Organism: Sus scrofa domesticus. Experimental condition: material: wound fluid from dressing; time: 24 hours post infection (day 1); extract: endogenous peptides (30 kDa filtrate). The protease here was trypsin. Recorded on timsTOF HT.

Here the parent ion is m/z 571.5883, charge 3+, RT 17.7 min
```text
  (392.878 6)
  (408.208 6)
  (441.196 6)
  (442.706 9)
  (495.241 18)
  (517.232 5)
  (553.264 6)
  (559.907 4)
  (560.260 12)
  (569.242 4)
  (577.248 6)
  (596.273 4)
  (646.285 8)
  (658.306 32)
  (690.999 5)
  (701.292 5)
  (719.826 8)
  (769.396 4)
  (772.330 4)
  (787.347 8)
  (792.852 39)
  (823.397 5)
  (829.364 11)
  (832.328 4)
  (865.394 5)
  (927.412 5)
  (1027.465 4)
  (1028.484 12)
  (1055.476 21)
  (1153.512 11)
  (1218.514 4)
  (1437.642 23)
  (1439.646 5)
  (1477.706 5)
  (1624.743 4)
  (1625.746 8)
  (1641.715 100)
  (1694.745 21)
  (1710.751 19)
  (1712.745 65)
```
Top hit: AGFFHPDGPEYSSSSK
ID confidence: 99%
Bonds covered: 10 of 15; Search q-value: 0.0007; Specificity: one end was not made by the enzyme
Identified fragments:
| m/z | ion |
|---|---|
| 408.21 | y4 |
| 442.71 | y8^2+ |
| 495.24 | y5 |
| 560.26 | b5 |
| 577.25 | y11^2+ |
| 658.31 | y6 |
| 772.33 | b7 |
| 787.35 | y7 |
| 792.85 | y14^2+ |
| 829.36 | b8 |
| 1027.47 | a10 |
| 1055.48 | b10 |
| 1153.51 | y11 |
| 1218.51 | b11 |
| 1437.64 | y13 |
| 1641.72 | y15 |
| 1712.75 | precursor |